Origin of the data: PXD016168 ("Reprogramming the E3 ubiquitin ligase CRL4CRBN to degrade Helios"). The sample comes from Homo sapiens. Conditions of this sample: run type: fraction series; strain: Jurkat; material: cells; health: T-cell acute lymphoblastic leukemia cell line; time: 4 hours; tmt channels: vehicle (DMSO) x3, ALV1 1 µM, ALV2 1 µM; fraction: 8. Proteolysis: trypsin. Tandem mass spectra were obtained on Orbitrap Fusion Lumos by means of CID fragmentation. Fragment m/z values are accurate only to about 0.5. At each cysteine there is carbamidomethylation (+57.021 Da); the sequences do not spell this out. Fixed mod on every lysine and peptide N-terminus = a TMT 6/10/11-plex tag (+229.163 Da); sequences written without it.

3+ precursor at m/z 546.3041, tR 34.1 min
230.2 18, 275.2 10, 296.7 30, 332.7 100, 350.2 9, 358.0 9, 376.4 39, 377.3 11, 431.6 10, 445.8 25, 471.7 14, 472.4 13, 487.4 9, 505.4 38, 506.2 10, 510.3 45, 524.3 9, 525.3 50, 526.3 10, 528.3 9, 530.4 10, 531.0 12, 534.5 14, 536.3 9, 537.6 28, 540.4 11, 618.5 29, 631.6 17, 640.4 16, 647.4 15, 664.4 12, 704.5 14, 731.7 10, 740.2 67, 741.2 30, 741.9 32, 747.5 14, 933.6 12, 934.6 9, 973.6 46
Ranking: {"YRDPEEIEK": 0.99}
PTMs: only the fixed ones; Formula: C67[13C]8H119N15[15N]2O23; Monoisotopic mass: 1635.8874 Da; Share of listed intensity explained: 49%; Backbone bonds with an ion: 6 of 8; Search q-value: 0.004; Measured neutral mass: 1635.890 Da; Peptide ends: one end was not made by the enzyme
Identified fragments:
230.2 18 <unknown>, 275.2 10 <b(2)^2+>, 296.7 30 <unknown>, 332.7 100 <b(3)^2+>, 350.2 9 <unknown>, 358.0 9 <unknown>, 376.4 39 <y(1)>, 377.3 11 <y(1) isotope>, 431.6 10 <unknown>, 445.8 25 <b(5)^2+>, 471.7 14 <unknown>, 472.4 13 <unknown>, 487.4 9 <y(6)^2+ or y(2)-18>, 505.4 38 <y(2)>, 506.2 10 <y(2) isotope>, 510.3 45 <b(6)^2+>, 524.3 9 <unknown>, 525.3 50 <unknown>, 526.3 10 <unknown>, 528.3 9 <unknown>, 530.4 10 <unknown>, 531.0 12 <unknown>, 534.5 14 <unknown>, 536.3 9 <unknown>, 537.6 28 <unknown>, 540.4 11 <parent-18^3+>, 618.5 29 <y(3)>, 631.6 17 <b(8)^2+>, 640.4 16 <unknown>, 647.4 15 <b(3)-17>, 664.4 12 <b(3)>, 704.5 14 <unknown>, 731.7 10 <unknown>, 740.2 67 <unknown>, 741.2 30 <unknown>, 741.9 32 <unknown>, 747.5 14 <y(4)>, 933.6 12 <unknown>, 934.6 9 <unknown>, 973.6 46 <y(6)>